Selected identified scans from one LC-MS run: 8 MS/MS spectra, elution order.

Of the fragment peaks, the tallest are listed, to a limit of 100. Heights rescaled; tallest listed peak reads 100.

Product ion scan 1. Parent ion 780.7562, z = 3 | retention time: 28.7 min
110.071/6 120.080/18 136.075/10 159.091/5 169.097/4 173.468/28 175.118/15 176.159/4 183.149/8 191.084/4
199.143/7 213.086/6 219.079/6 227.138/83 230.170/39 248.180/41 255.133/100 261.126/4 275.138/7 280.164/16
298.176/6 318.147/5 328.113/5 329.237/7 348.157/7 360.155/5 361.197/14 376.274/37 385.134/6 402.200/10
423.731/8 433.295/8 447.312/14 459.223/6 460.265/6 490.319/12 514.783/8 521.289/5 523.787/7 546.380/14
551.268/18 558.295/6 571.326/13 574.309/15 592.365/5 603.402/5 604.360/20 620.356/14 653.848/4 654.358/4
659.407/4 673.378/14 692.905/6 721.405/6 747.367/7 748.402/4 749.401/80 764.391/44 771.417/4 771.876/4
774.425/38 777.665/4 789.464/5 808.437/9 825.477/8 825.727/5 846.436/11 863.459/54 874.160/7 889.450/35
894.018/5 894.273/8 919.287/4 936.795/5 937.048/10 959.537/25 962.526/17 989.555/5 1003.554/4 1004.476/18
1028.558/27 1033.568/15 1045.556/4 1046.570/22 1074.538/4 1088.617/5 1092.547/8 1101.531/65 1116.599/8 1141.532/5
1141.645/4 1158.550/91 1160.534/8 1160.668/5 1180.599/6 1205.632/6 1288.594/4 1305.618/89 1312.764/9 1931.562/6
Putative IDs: {"(tmt)-AYGVEPLSIM(ox)AVVC(cam)NNK(tmt) at M+1": "firm"}
Cleavages seen: 13 of 16
Annotation: 749.401 b5 | 863.459 y5 | 764.391 y4 | 230.170 intact tag | 376.274 y1 | 1028.558 b8-H2O | 959.537 b7 | 1046.570 b8 | 604.360 y3 | 962.526 y6 | 280.164 int. PLS-H2O | 1033.568 y7 | 620.356 b4 | 490.319 y2 | 846.436 y5-NH3 | 136.075 immonium Y | 1116.599 y8-CH4SO | 348.157 int. SIM(ox) | 747.367 y4-NH3 | 721.405 a5 | 1180.599 y8 | 298.176 int. PLS | 558.295 int. PLSIM(ox) | 318.147 int. M(ox)AV | 521.289 b3 | 592.365 a4 | 1141.645 b9-H2O

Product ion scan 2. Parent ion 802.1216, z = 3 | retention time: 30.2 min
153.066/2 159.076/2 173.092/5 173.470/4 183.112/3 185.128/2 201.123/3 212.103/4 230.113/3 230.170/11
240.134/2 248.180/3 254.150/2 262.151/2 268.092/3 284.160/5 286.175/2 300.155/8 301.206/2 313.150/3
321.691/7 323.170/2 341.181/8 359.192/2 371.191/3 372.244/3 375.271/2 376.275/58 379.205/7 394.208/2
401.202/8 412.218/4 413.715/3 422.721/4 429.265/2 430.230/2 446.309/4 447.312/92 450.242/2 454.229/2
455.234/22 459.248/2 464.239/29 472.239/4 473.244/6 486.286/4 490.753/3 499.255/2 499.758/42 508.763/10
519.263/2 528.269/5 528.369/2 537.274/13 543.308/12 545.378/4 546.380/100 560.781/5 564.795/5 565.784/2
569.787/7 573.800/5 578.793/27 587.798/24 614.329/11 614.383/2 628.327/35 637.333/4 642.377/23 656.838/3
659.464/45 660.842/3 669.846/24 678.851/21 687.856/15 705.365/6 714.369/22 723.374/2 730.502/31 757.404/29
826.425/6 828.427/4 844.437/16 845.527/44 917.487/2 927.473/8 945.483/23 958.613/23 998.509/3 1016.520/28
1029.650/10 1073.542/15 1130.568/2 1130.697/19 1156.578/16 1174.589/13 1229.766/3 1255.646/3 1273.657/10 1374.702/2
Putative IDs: {"(tmt)-AAGGGVDSTAGTVTALDAIVAK(tmt) at M+1": "firm"}
Cleavages seen: 21 of 21
Annotation: 546.380 y3 | 447.312 y2 | 376.275 y1 | 659.464 y4 | 845.527 y6 | 730.502 y5 | 757.404 b7 | 1016.520 b10 | 958.613 y7 | 945.483 b9 | 642.377 b6 | 1130.697 y9 | 1156.578 b12-H2O | 844.437 b8 | 1073.542 b11 | 1174.589 b12 | 543.308 b5 | 230.170 intact tag | 1029.650 y8 | 1273.657 b13 | 927.473 b9-H2O | 300.155 int. ALD | 401.202 int. TALD | 826.425 b8-H2O | 173.092 int. TA | 212.103 int. TAG-H2O | 486.286 b4 | 372.244 b2 | 201.123 int. TV | 1255.646 b13-H2O | 998.509 b10-H2O | 371.191 int. ALDA | 183.112 int. TV-H2O | 1229.766 y10 | 230.113 int. TAG | 429.265 b3 | 301.206 b1 | 614.383 a6 | 917.487 a9 | 159.076 int. GT | 185.128 int. AL | 359.192 int. GTVT | 528.369 y3-H2O | 1374.702 b14 | 286.175 int. TAL

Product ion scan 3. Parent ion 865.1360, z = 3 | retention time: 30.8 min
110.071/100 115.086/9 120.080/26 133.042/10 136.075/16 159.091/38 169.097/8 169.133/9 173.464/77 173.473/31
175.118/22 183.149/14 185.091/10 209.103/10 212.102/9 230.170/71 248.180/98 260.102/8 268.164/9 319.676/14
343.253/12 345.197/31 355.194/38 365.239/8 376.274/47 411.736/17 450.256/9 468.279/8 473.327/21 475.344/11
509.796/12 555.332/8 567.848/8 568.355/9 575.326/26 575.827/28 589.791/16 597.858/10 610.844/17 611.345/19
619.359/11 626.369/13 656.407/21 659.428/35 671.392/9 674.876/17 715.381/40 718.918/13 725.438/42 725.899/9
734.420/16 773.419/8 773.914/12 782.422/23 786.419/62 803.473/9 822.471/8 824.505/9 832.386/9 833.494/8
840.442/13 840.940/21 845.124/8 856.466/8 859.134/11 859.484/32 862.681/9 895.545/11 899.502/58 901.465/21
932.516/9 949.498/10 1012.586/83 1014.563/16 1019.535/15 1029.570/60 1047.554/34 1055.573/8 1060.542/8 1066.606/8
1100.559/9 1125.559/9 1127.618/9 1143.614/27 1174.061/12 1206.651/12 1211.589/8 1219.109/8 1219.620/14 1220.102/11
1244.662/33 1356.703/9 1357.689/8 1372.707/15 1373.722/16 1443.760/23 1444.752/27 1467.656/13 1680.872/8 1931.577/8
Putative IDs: {"(tmt)-QAELDLLHAQTNPEFPLSLAR at M+1": "firm"}
Cleavages seen: 13 of 20
Annotation: 110.071 immonium H | 1012.586 b7 | 230.170 intact tag | 786.419 b5 | 1029.570 y9 | 899.502 b6 | 1244.662 y11 | 575.827 b8++ isotope | 1143.614 y10 | 1444.752 y13 isotope | 120.080 immonium F | 575.326 b8++ | 782.422 b12++ | 1443.760 y13 | 175.118 y1 | 656.407 y6 | 611.345 b9++ isotope | 674.876 b10++ | 610.844 b9++ | 1373.722 y12 isotope | 1372.707 y12 | 773.914 b12-NH3++ | 859.134 precursor-NH3+++ | 932.516 y8 | 671.392 b4 | 803.473 y7 | 773.419 b12-H2O++

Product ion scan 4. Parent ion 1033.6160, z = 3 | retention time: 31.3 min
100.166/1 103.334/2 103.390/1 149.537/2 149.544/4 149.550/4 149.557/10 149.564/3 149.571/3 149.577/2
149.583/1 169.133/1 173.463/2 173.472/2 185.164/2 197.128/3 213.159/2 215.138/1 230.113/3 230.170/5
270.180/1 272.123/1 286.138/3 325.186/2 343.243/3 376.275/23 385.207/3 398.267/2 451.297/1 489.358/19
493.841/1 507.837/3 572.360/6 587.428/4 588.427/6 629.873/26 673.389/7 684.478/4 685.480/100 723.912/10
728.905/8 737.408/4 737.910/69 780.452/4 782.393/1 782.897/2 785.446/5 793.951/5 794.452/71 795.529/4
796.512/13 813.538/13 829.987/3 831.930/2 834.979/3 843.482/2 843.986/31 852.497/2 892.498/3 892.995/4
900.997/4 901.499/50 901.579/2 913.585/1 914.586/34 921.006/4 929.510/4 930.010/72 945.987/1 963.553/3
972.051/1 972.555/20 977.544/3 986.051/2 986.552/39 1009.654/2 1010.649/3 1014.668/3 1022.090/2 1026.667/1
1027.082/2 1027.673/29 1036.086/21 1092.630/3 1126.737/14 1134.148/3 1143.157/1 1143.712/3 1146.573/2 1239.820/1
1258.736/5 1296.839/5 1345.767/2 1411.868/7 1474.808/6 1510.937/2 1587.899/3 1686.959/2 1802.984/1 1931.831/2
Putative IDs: {"(tmt)-K(tmt)VGGTIEDSELVDGLVLTQPVIK(tmt) at M+1": "firm"}
Cleavages seen: 19 of 22
Annotation: 685.480 y4 | 930.010 b14++ | 794.452 b11++ | 737.910 b10++ | 901.499 b13++ | 986.552 b15++ | 914.586 y6 | 843.986 b12++ | 1027.673 y7 | 629.873 b8++ | 376.275 y1 | 1036.086 b16++ | 489.358 y2 | 1126.737 y8 | 813.538 y5 | 796.512 y5-NH3 | 728.905 b10-H2O++ | 1411.868 y11 | 673.389 b9++ | 572.360 b7++ | 1474.808 b10 | 588.427 y3 | 230.170 intact tag | 1258.736 b8 | 1296.839 y10 | 785.446 b11-H2O++ | 587.428 b1 | 921.006 b14-H2O++ | 892.995 b13-H2O++ isotope | 1092.630 b17++ | 977.544 b15-H2O++ | 1014.668 b6 | 230.113 int. TQ | 507.837 b6++ | 1587.899 b11 | 385.207 int. LVDG | 343.243 y4++ | 1143.712 b7 | 1134.148 b18-H2O++ | 197.128 int. PV | 286.138 int. DGL | 834.979 b12-H2O++ | 1010.649 y7-NH3 | 892.498 b13-H2O++ | 1027.082 b16-H2O++ | 325.186 int. QPV | 185.164 int. LV-CO | 901.579 b5 | 213.159 int. LV | 1686.959 b12 | 1510.937 y12 | 1345.767 b9 | 1009.654 y7-H2O | 272.123 int. VDG | 169.133 int. PV-CO | 270.180 int. GLV | 215.138 int. TI | 1143.157 b18++ | 1239.820 y9 | 451.297 b5++

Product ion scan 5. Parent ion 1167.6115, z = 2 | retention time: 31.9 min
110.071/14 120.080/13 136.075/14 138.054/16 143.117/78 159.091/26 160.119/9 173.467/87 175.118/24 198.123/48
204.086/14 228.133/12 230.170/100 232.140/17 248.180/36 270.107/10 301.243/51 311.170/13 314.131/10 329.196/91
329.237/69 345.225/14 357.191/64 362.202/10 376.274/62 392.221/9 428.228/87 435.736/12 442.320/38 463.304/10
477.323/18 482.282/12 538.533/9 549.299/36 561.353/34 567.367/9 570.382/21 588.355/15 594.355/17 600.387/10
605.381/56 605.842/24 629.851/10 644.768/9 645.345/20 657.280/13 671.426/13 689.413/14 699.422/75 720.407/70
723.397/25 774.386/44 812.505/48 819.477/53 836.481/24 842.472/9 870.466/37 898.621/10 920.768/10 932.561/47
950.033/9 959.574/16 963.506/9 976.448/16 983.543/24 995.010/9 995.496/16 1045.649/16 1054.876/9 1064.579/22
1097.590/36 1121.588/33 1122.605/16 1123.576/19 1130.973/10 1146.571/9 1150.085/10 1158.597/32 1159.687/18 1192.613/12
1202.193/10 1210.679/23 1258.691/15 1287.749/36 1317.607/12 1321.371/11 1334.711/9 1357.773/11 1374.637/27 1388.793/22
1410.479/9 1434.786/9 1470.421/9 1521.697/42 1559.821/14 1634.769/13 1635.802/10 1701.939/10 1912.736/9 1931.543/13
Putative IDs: {"(tmt)-VLQEIFGGNAVSDEYHIGR at M+1": "firm"}
Cleavages seen: 15 of 18
Annotation: 230.170 intact tag | 699.422 b4 | 329.237 b1 | 301.243 a1 | 812.505 b5 | 774.386 y6 | 1521.697 y14 | 442.320 b2 | 1158.597 precursor-NH3++ | 1374.637 y13 | 175.118 y1 | 570.382 b3 | 645.345 y5 | 232.140 y2 | 959.574 b6 | 976.448 y8 | 1258.691 b10 | 1559.821 b13 | 345.225 y3 | 136.075 immonium Y | 110.071 immonium H | 671.426 a4 | 1634.769 y15 | 120.080 immonium F | 482.282 y4 | 1317.607 y12 | 1357.773 b11 | 995.010 b16++

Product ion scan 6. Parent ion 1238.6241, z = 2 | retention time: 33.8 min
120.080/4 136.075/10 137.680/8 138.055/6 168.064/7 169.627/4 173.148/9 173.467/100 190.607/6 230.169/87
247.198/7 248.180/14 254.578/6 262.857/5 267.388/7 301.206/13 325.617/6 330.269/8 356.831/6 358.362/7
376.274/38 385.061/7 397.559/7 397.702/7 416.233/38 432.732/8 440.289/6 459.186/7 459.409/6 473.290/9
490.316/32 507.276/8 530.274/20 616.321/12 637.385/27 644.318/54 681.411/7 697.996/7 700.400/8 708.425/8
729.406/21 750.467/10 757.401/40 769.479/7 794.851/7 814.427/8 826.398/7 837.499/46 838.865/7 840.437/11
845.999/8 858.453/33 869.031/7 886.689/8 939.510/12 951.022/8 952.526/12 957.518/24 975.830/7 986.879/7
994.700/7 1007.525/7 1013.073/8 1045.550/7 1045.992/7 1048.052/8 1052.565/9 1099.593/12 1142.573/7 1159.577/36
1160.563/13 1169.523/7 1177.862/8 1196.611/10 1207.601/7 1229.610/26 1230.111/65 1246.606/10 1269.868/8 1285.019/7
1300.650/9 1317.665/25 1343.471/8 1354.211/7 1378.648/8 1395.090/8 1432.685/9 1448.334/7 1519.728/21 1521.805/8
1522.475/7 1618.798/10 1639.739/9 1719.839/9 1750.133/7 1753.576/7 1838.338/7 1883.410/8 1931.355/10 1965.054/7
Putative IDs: {"(tmt)-AN(deam)NNITVSDSMFDSLFNK(tmt)": "firm"}
Cleavages seen: 17 of 17
Annotation: 230.169 intact tag | 1230.111 precursor-NH3++ | 644.318 b4 | 837.499 y5 | 757.401 b5 | 416.233 b2 | 376.274 y1 | 1159.577 b9 | 858.453 b6 | 490.316 y2 | 637.385 y3 | 1229.610 precursor-H2O++ | 1317.665 y9 | 957.518 b7 | 729.406 a5 | 1519.728 y11 | 530.274 b3 | 301.206 b1 | 1099.593 y7 | 616.321 a4 | 952.526 y6 | 939.510 b7-H2O | 840.437 b6-H2O | 750.467 y4 | 1618.798 y12 | 1246.606 b10 | 1639.739 b13 | 1719.839 y13 | 1300.650 y9-NH3 | 473.290 y2-NH3 | 1432.685 y10 | 120.080 immonium F

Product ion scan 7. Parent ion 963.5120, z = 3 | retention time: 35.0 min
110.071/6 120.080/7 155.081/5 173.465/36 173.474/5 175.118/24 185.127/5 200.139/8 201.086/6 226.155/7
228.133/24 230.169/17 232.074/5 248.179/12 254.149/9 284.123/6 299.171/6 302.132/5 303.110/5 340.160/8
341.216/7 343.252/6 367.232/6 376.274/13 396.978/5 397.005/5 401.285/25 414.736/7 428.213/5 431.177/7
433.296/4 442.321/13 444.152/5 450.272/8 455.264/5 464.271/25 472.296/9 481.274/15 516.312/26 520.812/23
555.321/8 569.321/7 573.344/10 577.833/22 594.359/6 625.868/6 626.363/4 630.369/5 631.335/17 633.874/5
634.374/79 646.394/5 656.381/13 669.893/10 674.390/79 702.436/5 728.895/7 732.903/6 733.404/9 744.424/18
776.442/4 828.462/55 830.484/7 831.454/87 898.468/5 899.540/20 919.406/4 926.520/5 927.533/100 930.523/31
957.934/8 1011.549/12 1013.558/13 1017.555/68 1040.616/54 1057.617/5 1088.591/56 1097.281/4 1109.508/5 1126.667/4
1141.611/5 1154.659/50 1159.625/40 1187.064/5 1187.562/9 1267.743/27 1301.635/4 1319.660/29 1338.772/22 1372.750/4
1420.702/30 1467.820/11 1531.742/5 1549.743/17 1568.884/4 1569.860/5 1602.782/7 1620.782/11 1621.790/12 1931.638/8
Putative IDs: {"(tmt)-LETTPGVLNLAETC(cam)AASVSLDDLIR at M+1": "firm"}
Cleavages seen: 22 of 24
Annotation: 927.533 b7 | 831.454 y7 | 674.390 b4 | 1017.555 y9 | 1088.591 y10 | 828.462 b6 | 1040.616 b8 | 1154.659 b9 | 1159.625 y11 | 930.523 y8 | 1420.702 y13 | 1319.660 y12 | 1267.743 b10 | 516.312 y4 | 401.285 y3 | 228.133 int. LN | 175.118 y1 | 1338.772 b11 | 899.540 a7 | 744.424 y6 | 631.335 y5 | 1549.743 y14 | 230.169 intact tag | 481.274 int. PGVLN | 656.381 b4-H2O | 1621.790 y15 isotope | 1467.820 b12 | 1620.782 y15 | 573.344 b3 | 254.149 int. PGV | 472.296 b2 | 200.139 int. LN-CO | 1602.782 y15-H2O | 341.216 int. LNL | 431.177 int. SLDD | 284.123 int. AET-H2O | 594.359 int. PGVLNL | 367.232 int. PGVL | 299.171 int. NLA | 343.252 b1 | 201.086 int. AE | 1531.742 y14-H2O | 302.132 int. AET | 232.074 int. C(cam)A | 1141.611 y11-H2O | 185.127 int. LA | 428.213 int. NLAE | 646.394 a4 | 155.081 int. PG | 303.110 int. C(cam)AA | 1126.667 a9

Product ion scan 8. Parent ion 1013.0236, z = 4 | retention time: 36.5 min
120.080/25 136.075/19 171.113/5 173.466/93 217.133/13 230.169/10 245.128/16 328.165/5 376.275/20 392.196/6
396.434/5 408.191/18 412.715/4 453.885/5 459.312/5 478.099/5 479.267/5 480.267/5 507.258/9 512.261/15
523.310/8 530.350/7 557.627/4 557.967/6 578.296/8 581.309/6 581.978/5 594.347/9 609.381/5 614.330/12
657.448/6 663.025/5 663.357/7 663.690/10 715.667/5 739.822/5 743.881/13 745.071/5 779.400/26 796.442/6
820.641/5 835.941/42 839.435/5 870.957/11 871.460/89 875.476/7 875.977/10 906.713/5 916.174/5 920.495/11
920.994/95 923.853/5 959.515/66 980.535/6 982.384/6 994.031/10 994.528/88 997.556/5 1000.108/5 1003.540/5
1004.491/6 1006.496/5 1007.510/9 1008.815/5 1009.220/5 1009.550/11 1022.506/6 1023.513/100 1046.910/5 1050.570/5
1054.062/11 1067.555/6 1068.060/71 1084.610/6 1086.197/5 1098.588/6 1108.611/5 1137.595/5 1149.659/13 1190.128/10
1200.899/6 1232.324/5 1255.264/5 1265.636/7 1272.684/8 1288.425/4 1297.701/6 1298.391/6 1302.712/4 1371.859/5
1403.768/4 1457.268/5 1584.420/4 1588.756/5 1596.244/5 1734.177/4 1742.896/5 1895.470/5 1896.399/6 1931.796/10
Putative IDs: {"(tmt)-TDK(tmt)YQYNDALAVFFPFYVAAEIPSNMAM(ox)K(tmt) at M+1": "firm"}
Cleavages seen: 14 of 28
Annotation: 1023.513 y7 | 920.994 b12++ | 871.460 b11++ | 994.528 b13++ | 1068.060 b14++ | 959.515 y7-CH4SO | 835.941 b10++ | 779.400 b9++ | 120.080 immonium F | 376.275 y1 | 136.075 immonium Y | 408.191 int. PFY | 245.128 int. FP | 512.261 y7++ | 217.133 int. FP-CO | 743.881 b8++ | 230.169 intact tag | 1190.128 b16++ | 507.258 int. PFYV | 594.347 y3 | 1272.684 y10-CH4SO | 523.310 y2 | 578.296 int. PFYVA | 530.350 y3-CH4SO | 1265.636 y9 | 392.196 int. FFP | 1022.506 y16-NH3++ | 839.435 y5 | 1006.496 y7-NH3 | 459.312 y2-CH4SO | 171.113 int. AV

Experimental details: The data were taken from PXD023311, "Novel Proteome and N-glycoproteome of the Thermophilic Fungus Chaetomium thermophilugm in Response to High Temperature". Organism: Thermochaetoides thermophila. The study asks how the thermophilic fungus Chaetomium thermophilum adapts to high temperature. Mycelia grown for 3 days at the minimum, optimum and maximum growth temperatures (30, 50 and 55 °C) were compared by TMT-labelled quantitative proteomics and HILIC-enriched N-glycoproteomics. Recorded for this sample: strain: CGMCC 3.17990; material: mycelium; medium: CCM medium; time: 3 days growth; temperature: 30, 50 and 55 °C mixed in one TMT set; fraction: 4. Digested with trypsin. The mass spectrometer used was Q Exactive Plus, with HCD as the fragmentation method.